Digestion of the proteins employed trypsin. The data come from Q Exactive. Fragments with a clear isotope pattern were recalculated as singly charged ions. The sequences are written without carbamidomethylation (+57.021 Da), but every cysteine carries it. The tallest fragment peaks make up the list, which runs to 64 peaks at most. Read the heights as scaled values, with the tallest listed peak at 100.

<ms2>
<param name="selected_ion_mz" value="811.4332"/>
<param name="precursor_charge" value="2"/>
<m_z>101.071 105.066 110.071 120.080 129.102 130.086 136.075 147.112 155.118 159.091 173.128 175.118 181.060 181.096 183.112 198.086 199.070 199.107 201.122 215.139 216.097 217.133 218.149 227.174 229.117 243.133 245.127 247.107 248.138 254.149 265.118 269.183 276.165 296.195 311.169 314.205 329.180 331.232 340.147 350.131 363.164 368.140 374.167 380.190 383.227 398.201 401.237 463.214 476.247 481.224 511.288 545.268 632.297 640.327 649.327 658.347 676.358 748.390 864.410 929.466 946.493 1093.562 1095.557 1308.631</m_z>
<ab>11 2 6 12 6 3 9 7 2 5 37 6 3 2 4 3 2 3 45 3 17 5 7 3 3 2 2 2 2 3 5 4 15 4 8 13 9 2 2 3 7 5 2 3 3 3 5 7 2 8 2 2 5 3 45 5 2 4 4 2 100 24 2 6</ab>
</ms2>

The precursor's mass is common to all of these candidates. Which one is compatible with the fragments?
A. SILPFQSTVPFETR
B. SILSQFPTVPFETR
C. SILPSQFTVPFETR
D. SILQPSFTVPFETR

It's B: SILSQFPTVPFETR. Matched b and y ions per candidate: 6 for A, 10 for B, 6 for C and 6 for D.

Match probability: 99%
Peak labels: 175.118: y1 | 276.165: y2 | 649.327: y5 | 748.390: y6 | 946.493: y8 | 1093.562: y9 | 201.122: b2 | 314.205: b3 | 401.237: b4 | 676.358: b6 | 632.297: y5-17 | 929.466: y8-17 | 183.112: b2-18 | 296.195: b3-18 | 383.227: b4-18 | 511.288: b5-18 | 658.347: b6-18 | 173.128: a2 | 181.096: int PT-18 | 198.086: int SQ-18 | 199.107: int PT | 216.097: int SQ | 217.133: int FP-28 | 227.174: int IL | 245.127: int FP | 311.169: int LSQ-18 | 329.180: int LSQ | 363.164: int SQF | 374.167: int PFE | 476.247: int LSQF | 101.071: immonium Q | 120.080: immonium F